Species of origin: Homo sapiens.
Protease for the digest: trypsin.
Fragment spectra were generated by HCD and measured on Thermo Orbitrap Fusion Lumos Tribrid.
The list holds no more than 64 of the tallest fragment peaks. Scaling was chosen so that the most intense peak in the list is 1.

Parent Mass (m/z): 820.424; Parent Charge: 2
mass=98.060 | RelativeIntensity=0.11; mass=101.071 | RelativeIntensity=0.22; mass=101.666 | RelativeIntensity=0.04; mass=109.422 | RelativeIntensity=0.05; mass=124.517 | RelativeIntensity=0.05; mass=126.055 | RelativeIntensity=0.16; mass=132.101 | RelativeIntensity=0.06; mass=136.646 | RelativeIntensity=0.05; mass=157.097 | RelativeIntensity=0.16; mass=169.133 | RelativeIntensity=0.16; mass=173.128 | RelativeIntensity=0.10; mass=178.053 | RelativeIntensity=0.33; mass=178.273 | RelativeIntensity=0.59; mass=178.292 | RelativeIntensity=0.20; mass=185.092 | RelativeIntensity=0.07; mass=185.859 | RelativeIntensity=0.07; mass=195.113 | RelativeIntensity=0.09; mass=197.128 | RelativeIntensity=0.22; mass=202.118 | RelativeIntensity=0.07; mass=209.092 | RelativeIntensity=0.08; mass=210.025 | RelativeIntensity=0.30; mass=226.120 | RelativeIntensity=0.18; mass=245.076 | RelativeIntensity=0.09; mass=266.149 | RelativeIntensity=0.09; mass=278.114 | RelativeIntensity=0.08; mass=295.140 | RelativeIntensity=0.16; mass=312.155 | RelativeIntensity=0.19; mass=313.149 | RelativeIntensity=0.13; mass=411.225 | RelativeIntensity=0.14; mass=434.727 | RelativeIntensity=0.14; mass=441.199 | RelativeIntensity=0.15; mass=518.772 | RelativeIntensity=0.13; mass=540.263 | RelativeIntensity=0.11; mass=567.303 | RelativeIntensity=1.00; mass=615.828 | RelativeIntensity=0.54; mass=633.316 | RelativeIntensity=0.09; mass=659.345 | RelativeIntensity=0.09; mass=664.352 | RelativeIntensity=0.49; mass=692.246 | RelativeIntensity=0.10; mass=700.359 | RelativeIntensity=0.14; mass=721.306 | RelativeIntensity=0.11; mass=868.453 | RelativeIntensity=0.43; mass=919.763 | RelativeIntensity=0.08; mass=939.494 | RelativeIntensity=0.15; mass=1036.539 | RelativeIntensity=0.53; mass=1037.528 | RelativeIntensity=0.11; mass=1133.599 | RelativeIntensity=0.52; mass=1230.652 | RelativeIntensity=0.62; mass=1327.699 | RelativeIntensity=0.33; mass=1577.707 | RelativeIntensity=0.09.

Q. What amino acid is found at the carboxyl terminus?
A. L/I (leucine or isoleucine).

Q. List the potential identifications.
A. SPQPPPPAPAPARDEL
Certainty: very strong
Competing matches: none

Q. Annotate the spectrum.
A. [(101.071, "Imm-Q"), (132.101, "y1"), (157.097, "a2"), (185.092, "b2"), (195.113, "int(PP)"), (226.120, "int(PQ)"), (245.076, "int(DE)"), (266.149, "int(PPA)"), (295.140, "b3-H2O"), (313.149, "b3"), (434.727, "y8++"), (518.772, "y10++"), (567.303, "y11++"), (615.828, "y12++"), (664.352, "y13++"), (700.359, "y6"), (868.453, "y8"), (939.494, "y9"), (1036.539, "y10"), (1037.528, "b11"), (1133.599, "y11"), (1230.652, "y12"), (1327.699, "y13")]

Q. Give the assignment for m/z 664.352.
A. The ion at m/z 664.352 is y13++, corresponding to the last 13 residues (PPPPAPAPARDEL), charge 2+.

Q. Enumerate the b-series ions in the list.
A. b2, b3 and b11.

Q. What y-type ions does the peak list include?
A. y1, y6, y8, y9, y10, y11, y12 and y13.